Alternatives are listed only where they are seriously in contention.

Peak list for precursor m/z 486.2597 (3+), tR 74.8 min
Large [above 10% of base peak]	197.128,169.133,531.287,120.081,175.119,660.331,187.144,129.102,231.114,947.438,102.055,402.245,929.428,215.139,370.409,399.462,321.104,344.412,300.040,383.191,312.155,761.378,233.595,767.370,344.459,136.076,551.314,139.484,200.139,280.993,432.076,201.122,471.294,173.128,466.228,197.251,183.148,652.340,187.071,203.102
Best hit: ITVPVDATEEQVR, probability 99%
Share of listed intensity explained: 50%
Bond coverage: 7 of 12
Source protein: Leucine--tRNA ligase (leuS, Q8XBN8)
Order taken from the database: I1-T2, V3-V5, D6-A7, Q11-V12
Peak assignments: 175.119 (y1), 402.245 (y3), 531.287 (y4), 660.331 (y5), 761.378 (y6), 947.438 (y8), 215.139 (b2), 929.428 (y8-18), 197.128 (b2-18), 187.144 (a2), 173.128 (int(TV-28)), 187.071 (int(DA)), 201.122 (int(TV)), 312.155 (int(PVD)), 383.191 (int(PVDA)), 102.055 (Imm-E)

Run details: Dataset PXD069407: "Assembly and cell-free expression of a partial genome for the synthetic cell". Sample details: material: cell-free expression reaction (PURE system); time: 16 h at 37 °C; extract: tryptic digest. The digestion used trypsin. Instrument: Q Exactive.